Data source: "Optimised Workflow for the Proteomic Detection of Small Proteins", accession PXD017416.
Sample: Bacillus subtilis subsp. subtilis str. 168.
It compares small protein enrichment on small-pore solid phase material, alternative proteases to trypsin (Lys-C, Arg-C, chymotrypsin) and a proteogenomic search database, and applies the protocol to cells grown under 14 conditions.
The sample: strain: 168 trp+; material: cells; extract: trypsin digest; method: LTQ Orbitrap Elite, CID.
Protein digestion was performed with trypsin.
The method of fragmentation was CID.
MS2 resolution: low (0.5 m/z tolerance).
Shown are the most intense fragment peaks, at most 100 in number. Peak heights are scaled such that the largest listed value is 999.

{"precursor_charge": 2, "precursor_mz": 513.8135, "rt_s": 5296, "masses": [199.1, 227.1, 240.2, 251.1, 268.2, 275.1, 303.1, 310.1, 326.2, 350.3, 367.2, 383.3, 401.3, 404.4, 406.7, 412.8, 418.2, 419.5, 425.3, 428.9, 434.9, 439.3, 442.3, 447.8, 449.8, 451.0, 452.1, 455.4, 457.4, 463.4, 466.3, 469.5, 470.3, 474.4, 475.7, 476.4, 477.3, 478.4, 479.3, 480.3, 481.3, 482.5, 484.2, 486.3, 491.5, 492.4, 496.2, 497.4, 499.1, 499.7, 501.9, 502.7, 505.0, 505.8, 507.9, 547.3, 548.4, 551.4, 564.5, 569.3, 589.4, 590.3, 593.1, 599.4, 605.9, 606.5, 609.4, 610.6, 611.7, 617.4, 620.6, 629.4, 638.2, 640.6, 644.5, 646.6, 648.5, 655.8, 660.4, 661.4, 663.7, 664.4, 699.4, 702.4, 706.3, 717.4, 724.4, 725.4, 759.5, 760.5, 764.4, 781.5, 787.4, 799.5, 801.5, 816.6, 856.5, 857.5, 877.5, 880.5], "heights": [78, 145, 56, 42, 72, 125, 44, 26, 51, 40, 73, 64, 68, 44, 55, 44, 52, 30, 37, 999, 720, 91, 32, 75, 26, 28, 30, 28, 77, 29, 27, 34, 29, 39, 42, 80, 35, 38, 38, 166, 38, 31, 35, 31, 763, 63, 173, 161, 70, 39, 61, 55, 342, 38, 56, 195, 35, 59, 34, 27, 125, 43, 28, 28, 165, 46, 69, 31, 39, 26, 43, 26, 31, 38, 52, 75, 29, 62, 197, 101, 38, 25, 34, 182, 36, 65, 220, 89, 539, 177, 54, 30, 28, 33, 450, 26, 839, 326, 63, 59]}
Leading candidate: [+57.0215]-LPVIASLEK
Estimated confidence: leaning
Alternatives: none found
What each peak is: 240.2 is a2, 268.2 is b2, 367.2 is b3, 428.9 is y8^2, 476.4 is y4, 477.3 is y4 iso1, 480.3 is b4, 481.3 is b4 iso1, 505.0 is p-H2O^2, 547.3 is y5, 548.4 is y5 iso1, 551.4 is b5, 660.4 is y6, 661.4 is y6 iso1, 759.5 is y7, 760.5 is y7 iso1, 856.5 is y8, 857.5 is y8 iso1, 880.5 is b8